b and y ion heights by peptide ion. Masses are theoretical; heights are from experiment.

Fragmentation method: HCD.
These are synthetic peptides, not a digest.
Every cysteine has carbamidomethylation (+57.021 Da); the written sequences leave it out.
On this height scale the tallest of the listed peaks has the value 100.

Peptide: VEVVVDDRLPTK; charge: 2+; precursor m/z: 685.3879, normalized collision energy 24
229.118	67	b2
328.187	67	b3
427.255	33	b4
571.332	100	y10^2+
844.452	33	y7
943.521	100	y8
1025.563	33	b9
1042.589	67	y9

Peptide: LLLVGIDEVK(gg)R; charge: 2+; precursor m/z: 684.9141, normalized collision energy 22
175.119	7	y1
227.175	32	b2
340.259	49	b3
417.257	5	y2
439.328	24	b4
465.754	3	y7^2+
496.349	11	b5
515.288	17	y8^2+
516.325	5	y3
571.830	53	y9^2+
609.433	13	b6
628.372	8	y10^2+
645.368	7	y4
724.460	4	b7
760.395	35	y5
853.503	2	b8
873.479	14	y6
930.500	100	y7
952.571	2	b9
1029.569	37	y8
1142.653	15	y9
1194.709	5	b10

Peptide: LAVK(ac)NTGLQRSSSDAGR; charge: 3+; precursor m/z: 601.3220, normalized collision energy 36
175.119	8	y1
185.128	30	b2
284.197	2	b3
303.178	44	y3
418.204	3	y4
482.234	3	y9^2+
505.237	1	y5
538.776	4	y10^2+
567.286	18	y11^2+
592.269	1	y6
617.810	27	y12^2+
674.832	84	y13^2+
679.301	7	y7
759.885	100	y14^2+
809.419	68	y15^2+
844.937	35	y16^2+

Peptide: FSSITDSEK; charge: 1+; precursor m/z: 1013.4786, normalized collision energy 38
147.113	22	y1
235.108	14	b2
276.155	14	y2
322.140	23	b3
363.187	89	y3
435.224	6	b4
478.214	60	y4
536.271	7	b5
579.262	100	y5
651.298	7	b6
692.346	20	y6
738.330	4	b7
779.378	26	y7
866.410	14	y8
867.373	3	b8

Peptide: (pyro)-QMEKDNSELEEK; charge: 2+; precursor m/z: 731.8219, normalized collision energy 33
147.113	71	y1
243.080	13	b2
276.155	100	y2
365.147	1	b6^2+
372.122	7	b3
405.198	42	y3
408.663	2	b7^2+
473.185	2	b8^2+
500.217	7	b4
518.282	40	y4
529.727	1	b9^2+
546.264	46	y9^2+
610.786	12	y10^2+
615.244	51	b5
647.325	13	y5
676.306	2	y11^2+
729.287	20	b6
734.357	25	y6
848.400	31	y7
945.362	25	b8
963.427	62	y8
1058.446	11	b9
1091.521	12	y9
1187.489	13	b10
1220.564	3	y10
1316.531	6	b11

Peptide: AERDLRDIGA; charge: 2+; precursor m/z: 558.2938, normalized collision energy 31
147.076	24	y2
201.087	12	b2
260.160	2	y3
357.188	8	b3
371.204	14	b6^2+
380.203	18	y7^2+
428.717	96	b7^2+
458.254	41	y8^2+
472.215	66	b4
485.259	10	b8^2+
513.770	13	b9^2+
522.775	100	y9^2+
531.289	6	y5
585.299	4	b5
644.373	63	y6
759.400	23	y7
856.427	2	b7

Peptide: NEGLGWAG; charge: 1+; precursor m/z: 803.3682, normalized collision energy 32
244.093	94	b2
301.114	100	b3
333.156	11	y3
414.198	20	b4
471.220	11	b5
560.283	6	y6
657.299	12	b6
728.336	16	b7

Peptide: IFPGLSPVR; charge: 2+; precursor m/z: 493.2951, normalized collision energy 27
261.160	7	b2
363.219	100	y7^2+
371.240	2	y3
436.753	4	y8^2+
458.272	5	y4
571.356	4	y5
628.378	10	y6
725.430	38	y7